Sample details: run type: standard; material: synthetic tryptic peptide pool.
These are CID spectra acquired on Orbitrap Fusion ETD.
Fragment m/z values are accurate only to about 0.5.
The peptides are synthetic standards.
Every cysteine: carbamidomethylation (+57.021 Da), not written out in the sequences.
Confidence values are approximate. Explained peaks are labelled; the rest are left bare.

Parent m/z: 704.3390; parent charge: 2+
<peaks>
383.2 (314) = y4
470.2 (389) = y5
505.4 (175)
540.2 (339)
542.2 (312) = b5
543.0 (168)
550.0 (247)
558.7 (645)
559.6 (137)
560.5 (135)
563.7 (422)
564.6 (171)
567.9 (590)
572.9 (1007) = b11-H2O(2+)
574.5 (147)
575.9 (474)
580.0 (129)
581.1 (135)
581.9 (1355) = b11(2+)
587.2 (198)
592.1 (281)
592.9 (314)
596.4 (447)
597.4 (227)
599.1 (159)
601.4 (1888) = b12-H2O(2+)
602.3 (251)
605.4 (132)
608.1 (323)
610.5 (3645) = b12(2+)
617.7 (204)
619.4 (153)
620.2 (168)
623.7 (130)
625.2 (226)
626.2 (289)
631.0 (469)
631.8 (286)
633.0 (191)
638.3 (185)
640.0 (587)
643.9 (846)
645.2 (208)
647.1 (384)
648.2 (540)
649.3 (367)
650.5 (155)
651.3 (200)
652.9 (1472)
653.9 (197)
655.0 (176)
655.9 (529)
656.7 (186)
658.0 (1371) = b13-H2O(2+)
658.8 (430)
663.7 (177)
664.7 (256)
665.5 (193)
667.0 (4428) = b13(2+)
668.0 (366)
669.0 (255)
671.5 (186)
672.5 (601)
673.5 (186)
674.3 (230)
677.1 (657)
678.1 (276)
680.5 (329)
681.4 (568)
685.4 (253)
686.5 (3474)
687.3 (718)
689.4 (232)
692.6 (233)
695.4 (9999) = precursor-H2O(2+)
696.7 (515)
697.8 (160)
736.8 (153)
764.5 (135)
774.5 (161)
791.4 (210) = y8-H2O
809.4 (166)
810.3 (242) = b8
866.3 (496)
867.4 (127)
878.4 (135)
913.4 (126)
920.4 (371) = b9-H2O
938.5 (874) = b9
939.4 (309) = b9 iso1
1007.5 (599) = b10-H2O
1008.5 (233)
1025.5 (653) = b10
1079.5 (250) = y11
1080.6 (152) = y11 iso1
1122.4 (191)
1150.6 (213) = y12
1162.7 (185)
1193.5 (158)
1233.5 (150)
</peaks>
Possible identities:
1. EQAGRGPNQSHGIG [confident, 99%]
PTMs: none | Calculated mass: 1406.6651 Da | Share of listed intensity explained: 51% | Backbone bonds with an ion: 9 of 13 | Precursor neutral mass: 1406.663 Da | Residues whose order the peaks leave open: E1-Q2, G4-R5, G6-N8